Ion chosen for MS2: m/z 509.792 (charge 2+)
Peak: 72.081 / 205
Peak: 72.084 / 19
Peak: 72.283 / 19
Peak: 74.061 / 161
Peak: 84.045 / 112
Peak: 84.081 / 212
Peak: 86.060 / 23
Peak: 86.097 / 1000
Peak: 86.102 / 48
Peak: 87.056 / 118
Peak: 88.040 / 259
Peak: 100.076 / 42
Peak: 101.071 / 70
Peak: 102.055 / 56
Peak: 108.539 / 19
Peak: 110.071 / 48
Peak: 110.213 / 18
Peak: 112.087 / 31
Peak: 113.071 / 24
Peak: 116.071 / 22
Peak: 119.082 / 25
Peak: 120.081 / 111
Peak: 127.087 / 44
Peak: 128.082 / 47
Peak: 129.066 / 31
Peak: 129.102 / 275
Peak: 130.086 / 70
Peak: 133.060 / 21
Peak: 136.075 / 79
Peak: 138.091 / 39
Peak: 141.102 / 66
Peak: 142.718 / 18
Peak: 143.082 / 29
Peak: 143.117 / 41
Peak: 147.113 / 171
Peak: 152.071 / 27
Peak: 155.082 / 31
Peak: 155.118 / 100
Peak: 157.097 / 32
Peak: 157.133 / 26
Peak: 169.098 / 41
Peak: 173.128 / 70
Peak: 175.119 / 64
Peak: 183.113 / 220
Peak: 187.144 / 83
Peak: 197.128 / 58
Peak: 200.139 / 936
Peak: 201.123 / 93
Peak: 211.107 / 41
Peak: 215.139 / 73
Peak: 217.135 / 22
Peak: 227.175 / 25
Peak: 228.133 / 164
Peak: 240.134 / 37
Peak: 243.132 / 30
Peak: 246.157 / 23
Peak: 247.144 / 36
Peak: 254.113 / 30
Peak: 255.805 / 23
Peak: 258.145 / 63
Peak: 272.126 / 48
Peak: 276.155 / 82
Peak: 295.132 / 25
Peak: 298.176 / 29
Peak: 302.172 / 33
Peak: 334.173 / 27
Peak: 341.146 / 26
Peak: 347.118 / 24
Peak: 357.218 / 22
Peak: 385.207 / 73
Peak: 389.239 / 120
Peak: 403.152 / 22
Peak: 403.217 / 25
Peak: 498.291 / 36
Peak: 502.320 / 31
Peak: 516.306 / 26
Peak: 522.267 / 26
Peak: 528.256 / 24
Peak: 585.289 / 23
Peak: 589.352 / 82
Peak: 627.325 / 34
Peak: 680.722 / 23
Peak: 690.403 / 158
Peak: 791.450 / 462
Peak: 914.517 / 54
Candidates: {"NLTTSLLEK": "99%"}
PTMs: none
Elemental formula: C44H79N11O16
Monoisotopic mass: 1017.5706 Da
Bond coverage: 7 of 8
Protein: Large ribosomal subunit protein bL17 (rplQ, E6MHJ6)
Precursor neutral mass: 1017.569 Da
Residues the ladder does not order: N1-L2
Ion assignments: 74.061 -> Imm-T, 84.045 -> Imm-E-H2O, 84.081 -> Imm-K-NH3, 86.097 -> Imm-L/I, 87.056 -> a1, 102.055 -> Imm-E, 129.102 -> y1-H2O, 130.086 -> y1-NH3, 147.113 -> y1, 173.128 -> internal SL-CO, 183.113 -> internal SL-H2O, 187.144 -> internal LT-CO, 197.128 -> internal LT-H2O, 200.139 -> a2, 201.123 -> internal SL, 211.107 -> b2-NH3, 215.139 -> internal LT, 227.175 -> internal LL, 228.133 -> b2, 243.132 -> internal LE, 258.145 -> y2-H2O, 276.155 -> y2, 302.172 -> internal TSL, 389.239 -> y3, 403.217 -> internal LTTS, 502.320 -> y4, 589.352 -> y5, 690.403 -> y6, 791.450 -> y7

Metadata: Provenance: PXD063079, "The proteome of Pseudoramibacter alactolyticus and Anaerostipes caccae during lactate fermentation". The study's record names Anaerostipes caccae and Pseudoramibacter alactolyticus. Recorded for this sample: material: cells; time: mid-exponential phase. Proteolysis was carried out with trypsin. Fragmentation by HCD; spectra measured on Q Exactive.